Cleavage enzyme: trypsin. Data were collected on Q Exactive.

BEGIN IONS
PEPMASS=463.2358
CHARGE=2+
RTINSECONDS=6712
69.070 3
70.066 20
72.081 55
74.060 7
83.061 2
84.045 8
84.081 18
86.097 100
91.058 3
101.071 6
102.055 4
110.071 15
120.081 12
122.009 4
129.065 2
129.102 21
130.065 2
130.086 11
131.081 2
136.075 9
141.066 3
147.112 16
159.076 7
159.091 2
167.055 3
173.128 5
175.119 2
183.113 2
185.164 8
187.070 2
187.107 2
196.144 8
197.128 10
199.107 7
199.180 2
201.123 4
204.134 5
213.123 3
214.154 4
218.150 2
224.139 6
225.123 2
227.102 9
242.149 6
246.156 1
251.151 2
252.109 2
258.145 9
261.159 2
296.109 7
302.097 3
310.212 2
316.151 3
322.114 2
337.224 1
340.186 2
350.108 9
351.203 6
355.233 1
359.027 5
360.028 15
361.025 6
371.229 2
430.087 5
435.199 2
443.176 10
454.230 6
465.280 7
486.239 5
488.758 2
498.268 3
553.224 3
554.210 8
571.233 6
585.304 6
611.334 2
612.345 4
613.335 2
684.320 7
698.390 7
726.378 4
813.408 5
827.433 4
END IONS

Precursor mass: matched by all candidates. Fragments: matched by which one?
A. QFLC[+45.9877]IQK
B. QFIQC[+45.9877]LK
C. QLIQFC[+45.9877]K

QLIQFC[+45.9877]K (C). The number of matched b and y ions is 1 for A, 1 for B and 7 for C.

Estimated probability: 0.99
Fragment annotation:
Q-NH3 immonium 84.045
K-NH3 immonium 84.081
L/I immonium 86.097
a1 101.071
F immonium 120.081
y1-H2O 129.102
y1-NH3 130.086
y1 147.112
a2 214.154
b2-H2O 224.139
b2-NH3 225.123
b2 242.149
y2 296.109
b3-H2O 337.224
b3 355.233
y3 443.176
precursor-H2O²⁺ 454.230
b4-H2O 465.280
y4-H2O 553.224
y4-NH3 554.210
y4 571.233
b5-H2O 612.345
b5-NH3 613.335
y5 684.320